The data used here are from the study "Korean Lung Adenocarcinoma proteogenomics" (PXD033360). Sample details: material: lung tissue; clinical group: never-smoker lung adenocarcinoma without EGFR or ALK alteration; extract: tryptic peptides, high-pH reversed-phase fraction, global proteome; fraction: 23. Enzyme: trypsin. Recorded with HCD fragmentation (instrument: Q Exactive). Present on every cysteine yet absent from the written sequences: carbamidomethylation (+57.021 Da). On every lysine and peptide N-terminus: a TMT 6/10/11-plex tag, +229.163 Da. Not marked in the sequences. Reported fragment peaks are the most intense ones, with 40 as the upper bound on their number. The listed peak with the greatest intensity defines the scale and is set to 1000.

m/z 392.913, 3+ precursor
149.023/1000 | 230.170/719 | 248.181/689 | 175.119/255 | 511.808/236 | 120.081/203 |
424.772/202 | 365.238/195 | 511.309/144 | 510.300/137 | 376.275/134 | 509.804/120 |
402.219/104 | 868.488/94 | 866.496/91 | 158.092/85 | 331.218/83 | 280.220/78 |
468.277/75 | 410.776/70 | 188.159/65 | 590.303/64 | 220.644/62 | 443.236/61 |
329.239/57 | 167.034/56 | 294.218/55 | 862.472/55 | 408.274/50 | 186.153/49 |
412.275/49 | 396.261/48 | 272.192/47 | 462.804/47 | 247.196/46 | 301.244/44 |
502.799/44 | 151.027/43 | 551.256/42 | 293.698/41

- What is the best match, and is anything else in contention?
  KFGGPGR (98%)

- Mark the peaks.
  120.081 imm. F
158.092 y(1)-NH3
175.119 y(1)
230.170 tag ion
294.218 b(1)(2+)
396.261 b(3)(2+)
424.772 b(4)(2+)
443.236 y(5)
590.303 y(6)

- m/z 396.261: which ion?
  The signal at m/z 396.261 is annotated b(3)(2+): the first 3 residues (KFG), charge 2+.

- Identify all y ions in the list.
  y1, y5 and y6.

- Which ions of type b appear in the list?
  b1, b3 and b4.